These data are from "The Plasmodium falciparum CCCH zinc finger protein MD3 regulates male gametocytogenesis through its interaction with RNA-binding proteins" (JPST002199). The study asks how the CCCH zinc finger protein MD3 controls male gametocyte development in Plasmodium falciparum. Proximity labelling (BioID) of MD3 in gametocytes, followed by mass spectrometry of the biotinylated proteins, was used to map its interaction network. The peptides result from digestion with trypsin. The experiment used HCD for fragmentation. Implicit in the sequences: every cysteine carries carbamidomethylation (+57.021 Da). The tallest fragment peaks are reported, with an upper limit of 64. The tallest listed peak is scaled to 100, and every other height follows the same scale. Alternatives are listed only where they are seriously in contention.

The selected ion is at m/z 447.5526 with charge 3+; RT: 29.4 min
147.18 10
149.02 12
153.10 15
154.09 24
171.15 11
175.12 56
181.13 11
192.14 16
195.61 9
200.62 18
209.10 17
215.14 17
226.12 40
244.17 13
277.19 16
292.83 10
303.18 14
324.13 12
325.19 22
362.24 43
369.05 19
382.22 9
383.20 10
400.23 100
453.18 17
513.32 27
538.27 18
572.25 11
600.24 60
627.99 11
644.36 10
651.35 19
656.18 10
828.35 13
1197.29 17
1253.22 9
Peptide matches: {"AHDEFPMLPQR": 0.99}
Modified residues: none | Chemical formula: C59H89N17O17S | Monoisotopic mass: 1339.6343 Da | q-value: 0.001 | Order not shown by the fragments: A1-H2
Identified fragments:
* 175.12 = y1
* 200.62 = y3^2+
* 209.10 = b2
* 226.12 = PQ internal
* 303.18 = y2
* 324.13 = b3
* 382.22 = y3-H2O
* 383.20 = y3-NH3
* 400.23 = y3
* 453.18 = b4
* 513.32 = y4
* 572.25 = a5
* 600.24 = b5
* 644.36 = y5